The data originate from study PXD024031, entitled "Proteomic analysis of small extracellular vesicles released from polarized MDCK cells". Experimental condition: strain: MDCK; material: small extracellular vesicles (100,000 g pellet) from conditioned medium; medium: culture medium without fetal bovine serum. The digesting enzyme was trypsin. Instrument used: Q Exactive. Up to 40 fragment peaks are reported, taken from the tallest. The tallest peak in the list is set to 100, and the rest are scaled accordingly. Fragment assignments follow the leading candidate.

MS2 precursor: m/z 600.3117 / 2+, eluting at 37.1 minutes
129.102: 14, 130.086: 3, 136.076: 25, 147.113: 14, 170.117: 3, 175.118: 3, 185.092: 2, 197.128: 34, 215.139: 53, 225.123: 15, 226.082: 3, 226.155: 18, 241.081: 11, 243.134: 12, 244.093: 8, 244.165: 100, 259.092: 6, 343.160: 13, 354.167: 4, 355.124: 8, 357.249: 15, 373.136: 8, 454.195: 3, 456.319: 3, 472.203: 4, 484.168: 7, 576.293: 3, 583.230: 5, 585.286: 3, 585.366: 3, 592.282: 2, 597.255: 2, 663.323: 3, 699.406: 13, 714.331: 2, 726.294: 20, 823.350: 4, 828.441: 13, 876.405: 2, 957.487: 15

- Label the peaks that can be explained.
  y1 at 147.11, y2 at 244.17, y3 at 357.25, y4 at 456.32, y5 at 585.37, y6 at 699.41, y7 at 828.44, y8 at 957.49, b2 at 243.13, y1-H2O at 129.10, y1-NH3 at 130.09, y2-H2O at 226.16, b2-H2O at 225.12, b3-H2O at 354.17, b5-H2O at 597.26, b6-H2O at 726.29, a2 at 215.14, internal EN-H2O at 226.08, internal EE-H2O at 241.08, internal EN at 244.09, internal EE at 259.09, internal NEV at 343.16, internal EEN-H2O at 355.12, internal EEN at 373.14, internal ENEV at 472.20

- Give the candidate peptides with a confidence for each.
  {"ELEENEVIPK": 0.99}

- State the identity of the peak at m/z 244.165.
  m/z 244.165 corresponds to y2, i.e. the last 2 residues (PK), charge 1+.

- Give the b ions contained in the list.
  b2.

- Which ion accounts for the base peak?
  m/z 244.165 = y2; the last 2 residues (PK), charge 1+.